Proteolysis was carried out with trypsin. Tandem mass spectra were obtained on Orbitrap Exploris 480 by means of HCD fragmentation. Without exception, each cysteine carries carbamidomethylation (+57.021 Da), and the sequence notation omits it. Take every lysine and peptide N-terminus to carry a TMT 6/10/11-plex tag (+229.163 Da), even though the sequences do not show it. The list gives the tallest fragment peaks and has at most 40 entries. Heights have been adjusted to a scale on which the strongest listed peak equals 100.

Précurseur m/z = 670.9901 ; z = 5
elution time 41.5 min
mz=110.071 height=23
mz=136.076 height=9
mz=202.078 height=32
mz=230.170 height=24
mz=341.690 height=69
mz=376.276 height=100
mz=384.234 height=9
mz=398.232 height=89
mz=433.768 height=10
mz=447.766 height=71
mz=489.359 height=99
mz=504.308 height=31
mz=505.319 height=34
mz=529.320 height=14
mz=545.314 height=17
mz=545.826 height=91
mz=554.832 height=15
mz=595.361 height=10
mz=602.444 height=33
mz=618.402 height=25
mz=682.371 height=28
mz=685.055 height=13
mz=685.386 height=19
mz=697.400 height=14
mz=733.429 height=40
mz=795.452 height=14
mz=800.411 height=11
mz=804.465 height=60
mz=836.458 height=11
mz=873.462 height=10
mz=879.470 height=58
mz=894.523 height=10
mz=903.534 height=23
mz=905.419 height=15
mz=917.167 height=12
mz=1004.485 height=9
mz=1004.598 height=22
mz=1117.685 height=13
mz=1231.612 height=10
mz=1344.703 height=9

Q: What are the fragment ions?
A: 376.28 (y1) | 489.36 (y2) | 879.47 (b19 3+) | 602.44 (y3) | 230.17 (cleaved tag) | 110.07 (imm(H)) | 685.39 (b14 3+ 13C) | 905.42 (b6) | 529.32 (b3) | 685.06 (b14 3+) | 1117.69 (y15 2+) | 917.17 (b20 3+) | 836.46 (b18 3+) | 1231.61 (b9) | 1004.49 (b7) | 1344.70 (b10)

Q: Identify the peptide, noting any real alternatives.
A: EGISCEVINIHTIKPLDEEIILK - high, 99%

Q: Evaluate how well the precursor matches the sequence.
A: The error is 0.0 ppm relative to the theoretical m/z of 670.9901.